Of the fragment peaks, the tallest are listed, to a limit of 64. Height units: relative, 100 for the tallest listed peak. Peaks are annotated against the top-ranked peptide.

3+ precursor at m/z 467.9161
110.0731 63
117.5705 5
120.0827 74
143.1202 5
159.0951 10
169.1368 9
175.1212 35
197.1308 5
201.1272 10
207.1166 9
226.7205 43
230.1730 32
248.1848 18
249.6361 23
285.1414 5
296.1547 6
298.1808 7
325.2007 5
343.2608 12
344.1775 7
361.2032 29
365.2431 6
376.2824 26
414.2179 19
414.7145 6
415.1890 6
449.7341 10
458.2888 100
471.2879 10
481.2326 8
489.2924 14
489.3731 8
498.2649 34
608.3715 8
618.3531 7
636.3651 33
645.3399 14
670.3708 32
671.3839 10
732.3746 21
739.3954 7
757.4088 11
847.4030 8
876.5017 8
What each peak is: 175.1212 is y1 +R, 361.2032 is y2 +W, 498.2649 is y3 +H, 249.6361 is y3 2+, 645.3399 is y4 +F, 732.3746 is y5 +S, 847.4030 is y6 +D, 343.2608 is b1 +[+229.1629]-L, 458.2888 is b2 +D, 670.3708 is b4 +PD, 757.4088 is b5 +S, 344.1775 is y2-NH3, 481.2326 is y3-NH3, 739.3954 is b5-H2O, 285.1414 is int FH, 110.0731 is Imm-H, 120.0827 is Imm-F, 159.0951 is Imm-W, 230.1730 is tag ion, 671.3839 is b4 isotope
Sequence: [+229.1629]-LDPDSFHWR
ID confidence: 99%
Intensity explained: 65% | Backbone bonds with an ion: 8 of 8 | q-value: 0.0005 | Measured neutral mass: 1400.726 Da | Stretches of unproven order: none

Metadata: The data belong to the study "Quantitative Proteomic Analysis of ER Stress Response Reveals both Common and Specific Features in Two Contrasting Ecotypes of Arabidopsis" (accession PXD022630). Source organism: Arabidopsis thaliana. Experimental condition: material: whole seedlings. Digestion was done with trypsin. The mass spectrometer used was Q Exactive, with HCD as the fragmentation method.